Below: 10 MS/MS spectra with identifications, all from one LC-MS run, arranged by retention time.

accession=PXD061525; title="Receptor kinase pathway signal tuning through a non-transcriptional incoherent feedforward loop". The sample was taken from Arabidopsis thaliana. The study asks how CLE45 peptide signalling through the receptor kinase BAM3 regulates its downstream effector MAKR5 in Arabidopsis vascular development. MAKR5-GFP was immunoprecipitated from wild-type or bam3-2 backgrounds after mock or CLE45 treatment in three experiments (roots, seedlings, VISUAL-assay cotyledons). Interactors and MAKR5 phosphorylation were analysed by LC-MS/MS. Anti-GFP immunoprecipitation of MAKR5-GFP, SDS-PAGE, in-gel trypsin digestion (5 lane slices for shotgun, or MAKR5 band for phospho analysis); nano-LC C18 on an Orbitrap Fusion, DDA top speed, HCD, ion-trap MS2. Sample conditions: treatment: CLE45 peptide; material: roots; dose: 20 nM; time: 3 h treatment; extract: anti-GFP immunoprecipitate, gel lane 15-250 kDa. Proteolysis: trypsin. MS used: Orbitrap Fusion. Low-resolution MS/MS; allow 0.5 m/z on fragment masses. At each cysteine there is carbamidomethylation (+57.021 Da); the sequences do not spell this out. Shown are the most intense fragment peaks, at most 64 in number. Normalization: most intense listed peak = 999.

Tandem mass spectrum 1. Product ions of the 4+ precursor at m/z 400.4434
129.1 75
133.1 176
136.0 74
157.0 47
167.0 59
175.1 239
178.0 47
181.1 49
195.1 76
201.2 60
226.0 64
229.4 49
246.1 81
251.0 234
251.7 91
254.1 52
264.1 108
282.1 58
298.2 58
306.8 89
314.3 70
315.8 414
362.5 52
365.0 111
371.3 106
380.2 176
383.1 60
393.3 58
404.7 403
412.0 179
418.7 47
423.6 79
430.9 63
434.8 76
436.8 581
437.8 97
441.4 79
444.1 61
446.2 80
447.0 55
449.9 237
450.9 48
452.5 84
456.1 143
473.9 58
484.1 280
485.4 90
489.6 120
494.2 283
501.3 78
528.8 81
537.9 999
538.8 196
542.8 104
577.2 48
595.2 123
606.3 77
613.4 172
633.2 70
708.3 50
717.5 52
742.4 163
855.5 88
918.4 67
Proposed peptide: DQSGHSDLEEGIRR (secure)
Molecular formula: C63H103N23O26; Share of listed intensity explained: 50%; Cleavages seen: 8 of 13; Residues the ladder does not order: D1-G4, G11-R13
Peak identities: y1 175.1; b2-H2O 226.0; b6++ 306.8; y5++ 315.8; y6++ 380.2; y10+++ 404.7; b8-H2O++ 412.0; y7++ 436.8; b9++ or y8-H2O++ 485.4; y8++ 494.2; y4 501.3; y9-H2O++ 528.8; y9++ 537.9; b6-NH3 595.2; y10++ 606.3; y5-NH3 613.4; y13++ or y6-NH3 742.4

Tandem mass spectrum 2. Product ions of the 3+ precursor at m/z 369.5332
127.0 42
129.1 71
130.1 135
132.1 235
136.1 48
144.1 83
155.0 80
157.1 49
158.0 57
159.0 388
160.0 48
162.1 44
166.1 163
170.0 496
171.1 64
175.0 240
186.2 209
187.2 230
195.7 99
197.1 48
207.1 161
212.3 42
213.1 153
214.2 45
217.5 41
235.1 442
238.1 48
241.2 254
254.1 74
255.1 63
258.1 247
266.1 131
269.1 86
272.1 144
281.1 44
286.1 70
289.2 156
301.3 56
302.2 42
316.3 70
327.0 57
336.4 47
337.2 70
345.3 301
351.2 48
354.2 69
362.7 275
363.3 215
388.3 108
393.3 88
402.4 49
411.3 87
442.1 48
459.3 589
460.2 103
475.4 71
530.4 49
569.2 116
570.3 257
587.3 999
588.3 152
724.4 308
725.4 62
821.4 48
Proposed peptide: WVPHQAVNR (secure)
Molecular formula: C50H75N17O12; Share of listed intensity explained: 45%; Cleavages seen: 7 of 8; Residues the ladder does not order: W1-V2
Peak identities: Imm-W 159.0; y1 175.0; a2 258.1; y2-NH3 272.1; b2 286.1; y2 289.2; y6++ 362.7; y3 388.3; y7++ 411.3; y4 459.3; y4 isotope 460.2; y5-NH3 570.3; y5 587.3; y5 isotope 588.3; y6 724.4; y6 isotope 725.4; y7 821.4

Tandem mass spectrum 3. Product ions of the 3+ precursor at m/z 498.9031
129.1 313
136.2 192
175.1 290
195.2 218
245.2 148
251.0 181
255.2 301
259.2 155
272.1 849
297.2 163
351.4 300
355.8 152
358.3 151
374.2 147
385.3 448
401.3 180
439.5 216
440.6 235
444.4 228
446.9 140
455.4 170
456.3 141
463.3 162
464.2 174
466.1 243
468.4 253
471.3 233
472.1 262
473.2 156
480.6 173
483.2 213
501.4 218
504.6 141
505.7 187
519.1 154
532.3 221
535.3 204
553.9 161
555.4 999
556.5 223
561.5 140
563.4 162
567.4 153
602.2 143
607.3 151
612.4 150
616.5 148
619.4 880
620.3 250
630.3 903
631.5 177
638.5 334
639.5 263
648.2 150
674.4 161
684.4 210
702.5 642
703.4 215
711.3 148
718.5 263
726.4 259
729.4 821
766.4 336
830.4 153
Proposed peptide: KQDEEVM(+15.99)SM(+15.99)LPR (secure)
Molecular formula: C60H103N17O23S2; Share of listed intensity explained: 37%; Cleavages seen: 8 of 11; Residues the ladder does not order: K1-Q2, D3-E5
Peak identities: b2++ 129.1; y1 175.1; y2-NH3 255.2; y2 272.1; y3 385.3; b4-H2O 483.2; y4 532.3; b10++ or b5-H2O 612.4; y5 619.4; y5 isotope 620.3; b5 630.3; b5 isotope 631.5; b6-H2O 711.3; b6 729.4; y6 766.4

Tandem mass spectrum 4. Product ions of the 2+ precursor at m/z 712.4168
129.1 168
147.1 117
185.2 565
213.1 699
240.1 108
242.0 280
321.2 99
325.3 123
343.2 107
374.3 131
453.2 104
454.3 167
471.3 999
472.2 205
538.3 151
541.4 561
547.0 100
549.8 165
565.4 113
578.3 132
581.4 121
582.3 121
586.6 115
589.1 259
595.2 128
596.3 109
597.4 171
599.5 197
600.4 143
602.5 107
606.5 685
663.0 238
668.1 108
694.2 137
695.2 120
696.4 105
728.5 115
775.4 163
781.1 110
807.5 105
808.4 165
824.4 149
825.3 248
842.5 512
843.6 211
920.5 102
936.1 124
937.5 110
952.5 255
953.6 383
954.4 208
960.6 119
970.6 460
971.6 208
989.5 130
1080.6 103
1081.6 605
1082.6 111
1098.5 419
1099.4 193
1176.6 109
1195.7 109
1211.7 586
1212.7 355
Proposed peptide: VILQQNEKPNLK (secure)
Molecular formula: C63H110N18O19; Share of listed intensity explained: 67%; Cleavages seen: 10 of 11; Residues the ladder does not order: N10-L11
Peak identities: y1-H2O 129.1; y1 147.1; a2 185.2; b2 213.1; y3 374.3; y4-H2O 453.2; b4 454.3; y4 471.3; y4 isotope 472.2; y9++ 549.8; b5-NH3 565.4; y5-H2O 581.4; y5 599.5; y10++ 606.5; y11++ 663.0; y6 728.5; b7-H2O 807.5; b7-NH3 808.4; y7 842.5; y7 isotope 843.6; y8-H2O 952.5; b8 953.6; b8 isotope 954.4; y8 970.6; y8 isotope 971.6; y9-H2O 1080.6; y9-NH3 1081.6; y9-NH3 isotope 1082.6; y9 1098.5; y9 isotope 1099.4; y10 1211.7; y10 isotope 1212.7

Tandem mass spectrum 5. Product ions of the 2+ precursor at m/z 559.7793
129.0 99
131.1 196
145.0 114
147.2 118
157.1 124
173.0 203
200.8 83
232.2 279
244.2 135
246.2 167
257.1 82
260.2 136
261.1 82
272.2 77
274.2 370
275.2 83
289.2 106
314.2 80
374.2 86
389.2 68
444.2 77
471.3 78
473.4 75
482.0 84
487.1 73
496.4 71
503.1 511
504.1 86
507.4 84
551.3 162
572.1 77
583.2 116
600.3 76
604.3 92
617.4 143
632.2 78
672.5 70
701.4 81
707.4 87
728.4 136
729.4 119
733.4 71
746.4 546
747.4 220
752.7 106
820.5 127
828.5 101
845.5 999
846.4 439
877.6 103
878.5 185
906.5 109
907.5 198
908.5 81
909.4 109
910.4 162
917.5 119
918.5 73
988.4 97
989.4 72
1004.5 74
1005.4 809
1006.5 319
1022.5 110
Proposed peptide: ICVENENLK (secure)
Molecular formula: C46H79N13O17S; Share of listed intensity explained: 53%; Cleavages seen: 8 of 8; Residues the ladder does not order: none
Peak identities: y1 147.2; a2 246.2; y2 260.2; b2 274.2; y3 374.2; y4 503.1; y4 isotope 504.1; y5-NH3 600.3; y5 617.4; b6-NH3 or y6-H2O 728.4; y6 746.4; y6 isotope 747.4; y7-NH3 828.5; y7 845.5; y7 isotope 846.4; y8-NH3 988.4; y8-NH3 isotope 989.4; y8 1005.4; y8 isotope 1006.5

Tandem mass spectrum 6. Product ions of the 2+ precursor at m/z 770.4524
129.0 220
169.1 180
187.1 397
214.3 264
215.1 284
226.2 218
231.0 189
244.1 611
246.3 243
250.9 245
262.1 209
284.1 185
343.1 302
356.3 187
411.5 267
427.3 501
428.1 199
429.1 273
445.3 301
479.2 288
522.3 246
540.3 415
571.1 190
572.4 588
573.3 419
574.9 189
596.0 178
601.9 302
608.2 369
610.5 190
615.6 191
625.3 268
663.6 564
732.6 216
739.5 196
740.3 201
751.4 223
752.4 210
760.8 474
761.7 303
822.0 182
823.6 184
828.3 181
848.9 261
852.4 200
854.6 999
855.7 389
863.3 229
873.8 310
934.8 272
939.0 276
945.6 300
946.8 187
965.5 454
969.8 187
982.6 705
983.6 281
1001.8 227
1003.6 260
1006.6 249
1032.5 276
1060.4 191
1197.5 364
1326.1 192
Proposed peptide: TLETIKPISLEAPK (probable)
Molecular formula: C70H122N16O22; Share of listed intensity explained: 31%; Cleavages seen: 6 of 13; Residues the ladder does not order: T1-L2, E3-T4, P7-S9, L10-A12, P13-K14
Peak identities: y1-H2O 129.0; a2 187.1; b2 215.1; y2-H2O 226.2; y2 244.1; b4 445.3; b5-H2O 540.3; y12++ 663.6; y8 854.6; y8 isotope 855.7; b9-H2O or y9-NH3 965.5; y9 982.6; b9 983.6

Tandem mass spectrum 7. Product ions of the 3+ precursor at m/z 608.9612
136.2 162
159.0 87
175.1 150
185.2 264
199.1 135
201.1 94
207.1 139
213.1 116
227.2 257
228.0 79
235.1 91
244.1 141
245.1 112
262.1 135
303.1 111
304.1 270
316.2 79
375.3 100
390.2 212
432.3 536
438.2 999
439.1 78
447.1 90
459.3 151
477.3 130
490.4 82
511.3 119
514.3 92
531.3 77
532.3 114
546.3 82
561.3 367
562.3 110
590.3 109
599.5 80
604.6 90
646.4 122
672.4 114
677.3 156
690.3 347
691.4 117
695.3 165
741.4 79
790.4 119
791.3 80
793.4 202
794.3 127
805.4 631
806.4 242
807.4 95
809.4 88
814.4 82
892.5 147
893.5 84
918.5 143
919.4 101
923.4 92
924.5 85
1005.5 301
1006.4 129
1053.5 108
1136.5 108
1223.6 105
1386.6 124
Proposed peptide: LVPEYSMSLDEEGISR (secure)
Molecular formula: C78H125N19O29S; Share of listed intensity explained: 43%; Cleavages seen: 13 of 15; Residues the ladder does not order: L1-V2, P3-E4
Peak identities: Imm-Y 136.2; y1 175.1; a2 185.2; b2 213.1; y2-H2O 244.1; y2 262.1; y3 375.3; y4 432.3; y5 561.3; y5 isotope 562.3; y6 690.3; y6 isotope 691.4; y7 805.4; y7 isotope 806.4; y8 918.5; y8 isotope 919.4; y9 1005.5; y9 isotope 1006.4; y10 1136.5; y11 1223.6; y12 1386.6

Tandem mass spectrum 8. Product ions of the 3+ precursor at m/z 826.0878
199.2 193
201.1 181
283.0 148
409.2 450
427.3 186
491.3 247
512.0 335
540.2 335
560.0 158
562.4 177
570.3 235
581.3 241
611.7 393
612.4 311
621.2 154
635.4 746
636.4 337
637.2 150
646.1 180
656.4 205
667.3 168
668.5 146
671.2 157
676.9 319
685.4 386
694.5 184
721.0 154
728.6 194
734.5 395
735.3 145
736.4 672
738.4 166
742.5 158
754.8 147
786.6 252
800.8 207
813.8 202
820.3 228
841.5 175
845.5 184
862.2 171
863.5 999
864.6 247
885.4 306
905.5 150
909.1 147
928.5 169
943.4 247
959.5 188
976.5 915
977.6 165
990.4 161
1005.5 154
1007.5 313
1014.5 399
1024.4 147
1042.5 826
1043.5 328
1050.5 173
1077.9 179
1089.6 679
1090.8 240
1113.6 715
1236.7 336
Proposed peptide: VSQFGHGQSNPTFLIEVGSGSSLK (secure)
Molecular formula: C109H170N30O36; Share of listed intensity explained: 47%; Cleavages seen: 11 of 23; Residues the ladder does not order: V1-H6, G7-Q8, G18-K24
Peak identities: y5 or a5 491.3; b11++ 570.3; b12++ 621.2; y7 635.4; y7 isotope 636.4; b6 656.4; b13-H2O++ or a7 685.4; b13++ 694.5; y8 734.5; precursor-H2O+++ 820.3; b8 841.5; y9-H2O 845.5; y9 863.5; y9 isotope 864.6; b9 928.5; y10-NH3 959.5; y10 976.5; y10 isotope 977.6; b10-H2O 1024.4; b10 1042.5; b10 isotope 1043.5; y11 1089.6; y11 isotope 1090.8; y12 1236.7

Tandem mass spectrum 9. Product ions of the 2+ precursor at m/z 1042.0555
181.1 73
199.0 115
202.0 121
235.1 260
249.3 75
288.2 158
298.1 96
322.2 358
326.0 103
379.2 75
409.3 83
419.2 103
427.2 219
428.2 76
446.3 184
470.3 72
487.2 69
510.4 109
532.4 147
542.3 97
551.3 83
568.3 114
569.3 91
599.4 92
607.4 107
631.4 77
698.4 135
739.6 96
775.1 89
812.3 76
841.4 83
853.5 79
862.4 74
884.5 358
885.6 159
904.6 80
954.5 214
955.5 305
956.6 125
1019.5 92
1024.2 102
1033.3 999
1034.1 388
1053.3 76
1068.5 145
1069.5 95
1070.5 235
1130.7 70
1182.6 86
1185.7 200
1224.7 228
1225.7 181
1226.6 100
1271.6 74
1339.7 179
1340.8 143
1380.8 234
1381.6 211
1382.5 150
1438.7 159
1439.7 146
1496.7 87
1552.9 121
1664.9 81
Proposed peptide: HPALLLVDGVSSICALDFR (secure)
Molecular formula: C93H151N25O27S; Share of listed intensity explained: 39%; Cleavages seen: 9 of 18; Residues the ladder does not order: H1-P2, A3-L4, G9-V10, S11-D17
Peak identities: b2 235.1; b3-H2O 288.2; y2 322.2; b4 419.2; b5 532.4; b8-H2O 841.4; b18++ 955.5; precursor-H2O++ 1033.3; y9 1068.5; y9 isotope 1069.5; y11 1224.7; y11 isotope 1225.7; y12 1339.7; y12 isotope 1340.8; y13 1438.7; y13 isotope 1439.7; y15 1664.9

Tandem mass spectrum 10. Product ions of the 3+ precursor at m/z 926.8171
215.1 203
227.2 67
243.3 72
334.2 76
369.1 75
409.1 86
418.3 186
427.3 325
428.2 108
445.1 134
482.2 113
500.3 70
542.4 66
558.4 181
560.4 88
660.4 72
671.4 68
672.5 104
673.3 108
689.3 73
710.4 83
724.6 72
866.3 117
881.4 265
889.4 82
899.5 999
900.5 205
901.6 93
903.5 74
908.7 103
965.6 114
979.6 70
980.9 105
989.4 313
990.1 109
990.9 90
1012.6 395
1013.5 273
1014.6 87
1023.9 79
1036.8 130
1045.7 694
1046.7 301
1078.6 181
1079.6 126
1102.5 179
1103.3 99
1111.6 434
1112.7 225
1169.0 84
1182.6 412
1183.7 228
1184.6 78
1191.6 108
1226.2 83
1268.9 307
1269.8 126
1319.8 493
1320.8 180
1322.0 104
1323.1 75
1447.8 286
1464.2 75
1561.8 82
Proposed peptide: ELSDMLLTDTVLQHAVLPEAALGADR (secure)
Molecular formula: C120H200N32O41S; Share of listed intensity explained: 70%; Cleavages seen: 14 of 25; Residues the ladder does not order: E1-L2, S3-D4, L7-T8, D9-T10, V11-L12, P18-E19, A20-L22, G23-R26
Peak identities: a2 215.1; b2 243.3; y4 418.3; b4-H2O 427.3; b4-H2O isotope 428.2; b4 445.1; b5-H2O 558.4; b10++ 560.4; y13++ 660.4; b6-H2O 671.4; y7 673.3; b6 689.3; y14++ 724.6; y17++ or y9-H2O 881.4; y9 899.5; y9 isotope 900.5; b8 903.5; y19++ or b18++ 989.4; y10 1012.6; y10 isotope 1013.5; y20-H2O++ 1036.8; y20++ 1045.7; y21++ 1102.5; y11 1111.6; y11 isotope 1112.7; y12 1182.6; y12 isotope 1183.7; y24++ 1268.9; y13 1319.8; y13 isotope 1320.8; y14 1447.8